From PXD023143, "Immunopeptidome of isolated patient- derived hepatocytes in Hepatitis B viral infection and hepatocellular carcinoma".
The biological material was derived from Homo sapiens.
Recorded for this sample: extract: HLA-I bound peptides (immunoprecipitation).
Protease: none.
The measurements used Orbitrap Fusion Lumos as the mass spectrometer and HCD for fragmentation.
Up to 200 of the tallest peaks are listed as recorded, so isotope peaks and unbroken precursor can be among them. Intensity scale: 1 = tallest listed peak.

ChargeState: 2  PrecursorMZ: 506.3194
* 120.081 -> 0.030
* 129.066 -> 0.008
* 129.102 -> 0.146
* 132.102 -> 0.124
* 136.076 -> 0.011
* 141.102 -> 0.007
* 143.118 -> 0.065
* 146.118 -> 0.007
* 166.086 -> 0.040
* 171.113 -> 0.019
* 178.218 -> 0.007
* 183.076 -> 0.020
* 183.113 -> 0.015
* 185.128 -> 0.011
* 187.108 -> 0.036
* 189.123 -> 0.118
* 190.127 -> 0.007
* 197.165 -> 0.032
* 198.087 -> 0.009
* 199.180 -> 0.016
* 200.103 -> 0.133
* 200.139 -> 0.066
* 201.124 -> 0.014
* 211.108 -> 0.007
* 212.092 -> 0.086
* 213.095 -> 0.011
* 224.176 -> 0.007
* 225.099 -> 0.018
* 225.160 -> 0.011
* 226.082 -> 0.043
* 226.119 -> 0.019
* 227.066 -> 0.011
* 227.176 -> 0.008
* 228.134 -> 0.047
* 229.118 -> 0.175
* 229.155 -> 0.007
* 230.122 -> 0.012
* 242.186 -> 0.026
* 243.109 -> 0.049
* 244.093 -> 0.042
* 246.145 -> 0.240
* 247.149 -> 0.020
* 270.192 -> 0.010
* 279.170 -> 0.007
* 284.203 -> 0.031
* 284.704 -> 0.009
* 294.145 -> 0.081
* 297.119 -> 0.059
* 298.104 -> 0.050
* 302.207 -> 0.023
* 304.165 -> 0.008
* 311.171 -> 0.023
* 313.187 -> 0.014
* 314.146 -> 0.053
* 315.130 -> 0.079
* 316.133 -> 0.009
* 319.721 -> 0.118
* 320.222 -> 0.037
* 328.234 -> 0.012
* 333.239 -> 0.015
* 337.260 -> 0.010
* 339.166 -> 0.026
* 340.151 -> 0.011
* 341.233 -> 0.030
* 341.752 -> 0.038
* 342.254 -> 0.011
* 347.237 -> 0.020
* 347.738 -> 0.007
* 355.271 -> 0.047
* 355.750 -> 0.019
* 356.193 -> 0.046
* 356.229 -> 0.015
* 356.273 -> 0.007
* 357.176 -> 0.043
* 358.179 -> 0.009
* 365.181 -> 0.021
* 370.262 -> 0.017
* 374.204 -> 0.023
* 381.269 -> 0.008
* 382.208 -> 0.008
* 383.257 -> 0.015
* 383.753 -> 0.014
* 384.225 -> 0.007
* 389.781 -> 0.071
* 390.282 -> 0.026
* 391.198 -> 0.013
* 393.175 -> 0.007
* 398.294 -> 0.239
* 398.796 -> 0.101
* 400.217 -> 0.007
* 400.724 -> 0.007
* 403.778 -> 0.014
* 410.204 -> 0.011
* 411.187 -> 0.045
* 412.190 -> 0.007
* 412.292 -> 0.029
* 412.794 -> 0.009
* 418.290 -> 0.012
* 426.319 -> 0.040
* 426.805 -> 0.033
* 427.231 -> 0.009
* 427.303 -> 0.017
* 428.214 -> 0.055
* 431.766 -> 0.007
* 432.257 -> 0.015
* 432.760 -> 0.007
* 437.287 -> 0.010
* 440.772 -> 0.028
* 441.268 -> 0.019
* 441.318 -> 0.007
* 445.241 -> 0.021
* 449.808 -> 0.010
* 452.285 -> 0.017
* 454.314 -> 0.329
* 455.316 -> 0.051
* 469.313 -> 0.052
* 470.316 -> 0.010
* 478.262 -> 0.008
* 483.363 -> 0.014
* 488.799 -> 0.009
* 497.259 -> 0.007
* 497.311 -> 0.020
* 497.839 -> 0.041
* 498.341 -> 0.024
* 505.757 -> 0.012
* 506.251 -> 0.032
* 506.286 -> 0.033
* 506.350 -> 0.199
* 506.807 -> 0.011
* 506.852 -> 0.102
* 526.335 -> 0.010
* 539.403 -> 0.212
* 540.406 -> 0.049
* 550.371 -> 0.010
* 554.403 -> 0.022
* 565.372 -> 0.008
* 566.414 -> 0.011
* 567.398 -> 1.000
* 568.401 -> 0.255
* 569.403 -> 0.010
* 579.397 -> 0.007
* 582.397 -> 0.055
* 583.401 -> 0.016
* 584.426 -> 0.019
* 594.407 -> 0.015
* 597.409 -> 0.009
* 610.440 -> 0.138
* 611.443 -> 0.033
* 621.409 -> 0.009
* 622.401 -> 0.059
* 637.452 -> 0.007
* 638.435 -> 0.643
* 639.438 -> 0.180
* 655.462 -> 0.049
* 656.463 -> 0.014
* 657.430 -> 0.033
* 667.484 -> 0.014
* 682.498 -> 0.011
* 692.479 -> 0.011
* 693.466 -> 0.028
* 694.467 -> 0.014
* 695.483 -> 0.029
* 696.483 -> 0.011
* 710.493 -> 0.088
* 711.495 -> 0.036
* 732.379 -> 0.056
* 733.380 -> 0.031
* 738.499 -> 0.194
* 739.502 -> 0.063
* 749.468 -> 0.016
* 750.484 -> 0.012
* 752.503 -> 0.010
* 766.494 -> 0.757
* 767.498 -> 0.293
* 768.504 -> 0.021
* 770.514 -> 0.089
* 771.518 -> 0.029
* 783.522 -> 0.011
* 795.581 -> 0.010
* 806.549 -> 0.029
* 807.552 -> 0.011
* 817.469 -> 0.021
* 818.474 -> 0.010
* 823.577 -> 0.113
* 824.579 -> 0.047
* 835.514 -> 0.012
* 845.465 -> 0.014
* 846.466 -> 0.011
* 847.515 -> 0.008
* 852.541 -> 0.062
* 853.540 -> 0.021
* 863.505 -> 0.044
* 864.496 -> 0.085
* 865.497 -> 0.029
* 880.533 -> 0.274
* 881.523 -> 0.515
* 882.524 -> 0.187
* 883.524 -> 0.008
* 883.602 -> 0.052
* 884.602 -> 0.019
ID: RLALIAQNI, probability 99%
Modifications: none | Monoisotopic mass: 1010.6237 Da | Mass error: +0.6 ppm | Explained intensity: 56% | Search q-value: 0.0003 | Species: Homo sapiens | Residues whose order the peaks leave open: R1-L2
Matched peaks: b5 (567.398), b7 (766.494), b6 (638.435), b4 (454.314), b7 13C (767.498), b8 (880.533), b5 13C (568.401), y2 (246.145), a5 (539.403), a7 (738.499), b6 13C (639.438), y2-NH3 (229.118), a6 (610.440), AQ internal (200.103), y1 (132.102), b6^2 (319.721), a7 13C (739.502), a8 (852.541), y4-NH3 (428.214), AQN internal (314.146), b4 13C (455.316), a5 13C (540.406), QN internal (243.109), y2-H2O (228.134), y3-H2O (356.193), b8-NH3 (863.505), y3-NH3 (357.176), a4 (426.319), b6^2 13C (320.222), a6 13C (611.443), b5^2 (284.203), b3 (341.233), b8^2 (440.772), y3 (374.204), a8 13C (853.540), b7 13C2 (768.504), y4 (445.241), y2 13C (247.149), precursor-H2O^2 (497.311), b7-NH3 (749.468), LI-CO internal (199.180), b8-NH3^2 (432.257), IAQ internal (313.187), b7^2 (383.753), y2-NH3 13C (230.122), LA internal (185.128), b5-NH3 (550.371), b2 (270.192), b4-NH3 (437.287), b5 13C2 (569.403), b5^2 13C (284.704), y3-NH3 13C (358.179), y4-H2O (427.231), b6-NH3 (621.409), LI internal (227.176), b8-H2O^2 (431.766), b8-NH3^2 13C (432.760)
Probable second peptide in the scan: KLLKNLIGI (2+), giving y2 (189.123), b2 (242.186), y3 (302.207), b3 (355.271), b4 (483.363), b5 (597.409), y6 (657.430), b6 (710.493), y7 (770.514), b7 (823.577), y8 (883.602)